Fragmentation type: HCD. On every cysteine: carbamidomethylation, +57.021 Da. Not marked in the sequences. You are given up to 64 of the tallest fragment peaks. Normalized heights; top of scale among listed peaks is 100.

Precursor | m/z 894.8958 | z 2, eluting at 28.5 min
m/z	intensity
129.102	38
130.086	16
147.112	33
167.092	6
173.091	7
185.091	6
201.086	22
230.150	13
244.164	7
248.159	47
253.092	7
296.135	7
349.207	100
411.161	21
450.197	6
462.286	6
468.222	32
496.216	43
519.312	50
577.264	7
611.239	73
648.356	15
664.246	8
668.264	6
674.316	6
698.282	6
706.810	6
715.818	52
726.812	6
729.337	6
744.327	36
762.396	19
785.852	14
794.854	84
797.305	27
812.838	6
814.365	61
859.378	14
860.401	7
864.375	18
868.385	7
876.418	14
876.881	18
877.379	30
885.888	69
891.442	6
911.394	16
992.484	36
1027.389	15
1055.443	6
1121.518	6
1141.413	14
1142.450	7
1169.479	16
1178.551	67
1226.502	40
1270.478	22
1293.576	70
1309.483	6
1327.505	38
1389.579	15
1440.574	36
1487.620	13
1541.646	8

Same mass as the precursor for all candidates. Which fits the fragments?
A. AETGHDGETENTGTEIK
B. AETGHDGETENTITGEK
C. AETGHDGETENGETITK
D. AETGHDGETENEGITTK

Best fit: D
Matched b and y ion counts: 18 for A, 18 for B, 23 for C and 27 for D.

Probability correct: 99%
Fragment assignments:
349.207 y3
794.854 y15^2
611.239 b6
1293.576 y12
885.888 precursor-18^2
1178.551 y11
715.818 y13^2
519.312 y5
248.159 y2
496.216 b5
129.102 y1-18
1327.505 b13
744.327 y14^2
992.484 y9
1440.574 b14
147.112 y1
468.222 a5
797.305 b8
201.086 b2
1270.478 b12
411.161 int TGHD
762.396 y7
130.086 y1-17
648.356 y6
1027.389 b10
859.378 y16^2
785.852 y15-18^2
230.150 y2-18
664.246 b13^2
1541.646 b15
296.135 int TGH
253.092 int HD
173.091 a2
891.442 y8
668.264 b7
1121.518 y10
1309.483 b13-18
706.810 y13-18^2
462.286 y4
812.838 b16-18^2